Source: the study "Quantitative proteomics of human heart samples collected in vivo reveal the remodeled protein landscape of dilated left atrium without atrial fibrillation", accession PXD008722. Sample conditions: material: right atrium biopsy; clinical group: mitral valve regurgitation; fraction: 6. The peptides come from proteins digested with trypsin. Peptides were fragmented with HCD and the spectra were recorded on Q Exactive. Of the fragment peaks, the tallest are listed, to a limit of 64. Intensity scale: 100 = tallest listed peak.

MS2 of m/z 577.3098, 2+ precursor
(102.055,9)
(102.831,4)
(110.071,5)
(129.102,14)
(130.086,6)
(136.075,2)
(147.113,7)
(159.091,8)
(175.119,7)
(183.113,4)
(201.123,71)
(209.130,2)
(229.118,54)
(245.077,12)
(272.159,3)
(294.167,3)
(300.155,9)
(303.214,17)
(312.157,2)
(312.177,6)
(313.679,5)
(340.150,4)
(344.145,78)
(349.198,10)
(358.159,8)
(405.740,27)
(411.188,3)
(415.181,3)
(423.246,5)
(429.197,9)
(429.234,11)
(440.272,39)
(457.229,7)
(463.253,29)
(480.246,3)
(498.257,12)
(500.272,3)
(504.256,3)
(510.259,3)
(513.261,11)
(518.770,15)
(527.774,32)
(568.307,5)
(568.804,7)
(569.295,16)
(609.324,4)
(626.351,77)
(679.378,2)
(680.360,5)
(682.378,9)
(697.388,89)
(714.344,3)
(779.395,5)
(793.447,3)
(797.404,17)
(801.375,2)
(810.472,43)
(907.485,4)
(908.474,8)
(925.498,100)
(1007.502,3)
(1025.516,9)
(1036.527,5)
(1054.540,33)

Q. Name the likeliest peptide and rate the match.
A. VEDLAWHRK
Confidence: 99%

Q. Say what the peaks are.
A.
mz,ion
102.055,imm(E)
110.071,imm(H)
129.102,y1-H2O
130.086,y1-NH3
147.113,y1
159.091,imm(W)
201.123,a2
229.118,b2
245.077,int. ED
294.167,int. HR
300.155,int. DLA
303.214,y2
313.679,y4++
340.150,int. EDL-H2O
344.145,b3
349.198,y5++
358.159,int. EDL
405.740,y6++
423.246,y3-NH3
429.197,int. EDLA
429.234,a4
440.272,y3
457.229,b4
463.253,y7++
480.246,int. WHR
504.256,b8++
510.259,b5-H2O
518.770,y8-H2O++
527.774,y8++
568.307,precursor-H2O++
568.804,precursor-H2O++ isotope
609.324,y4-NH3
626.351,y4
680.360,y5-NH3
697.388,y5
714.344,b6
793.447,y6-NH3
810.472,y6
907.485,y7-H2O
908.474,y7-NH3
925.498,y7
1007.502,b8
1036.527,y8-H2O
1054.540,y8

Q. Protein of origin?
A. LIM and cysteine-rich domains protein 1 (LMCD1, Q9NZU5), residues 323 to 331.

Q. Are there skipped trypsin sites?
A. Cleavage did not occur after R8; the total is 1.